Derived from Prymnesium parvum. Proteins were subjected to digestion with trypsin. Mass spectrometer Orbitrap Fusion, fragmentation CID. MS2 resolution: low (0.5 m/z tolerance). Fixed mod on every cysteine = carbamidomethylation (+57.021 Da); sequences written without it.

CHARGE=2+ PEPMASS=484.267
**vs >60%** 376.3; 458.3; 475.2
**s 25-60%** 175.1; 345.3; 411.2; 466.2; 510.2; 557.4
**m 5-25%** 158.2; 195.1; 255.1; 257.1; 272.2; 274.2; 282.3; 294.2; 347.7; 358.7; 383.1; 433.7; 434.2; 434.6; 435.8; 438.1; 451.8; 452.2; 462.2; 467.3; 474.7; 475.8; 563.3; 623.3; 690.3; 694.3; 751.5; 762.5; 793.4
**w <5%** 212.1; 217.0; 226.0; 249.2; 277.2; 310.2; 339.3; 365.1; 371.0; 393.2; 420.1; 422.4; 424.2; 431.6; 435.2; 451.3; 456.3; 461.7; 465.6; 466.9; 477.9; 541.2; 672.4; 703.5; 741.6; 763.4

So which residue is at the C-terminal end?
Arginine [R].

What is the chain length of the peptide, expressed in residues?
Residues: 9.

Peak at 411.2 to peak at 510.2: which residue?
Gap 99.0: valine (V), residue mass 99.1.

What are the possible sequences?
TDGHVIAVR, 99%

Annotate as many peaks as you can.
158.2 is y1-NH3; 175.1 is y1; 217.0 is b2; 257.1 is y2-NH3; 274.2 is y2 or b3; 345.3 is y3; 347.7 is y6^2 or b7^2; 376.3 is y7^2; 383.1 is a4; 393.2 is b4-H2O; 411.2 is b4; 433.7 is y8^2; 458.3 is y4; 475.2 is precursor-H2O^2; 510.2 is b5; 557.4 is y5; 623.3 is b6; 751.5 is y7; 793.4 is b8

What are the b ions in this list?
b2, b4, b5, b6 and b8.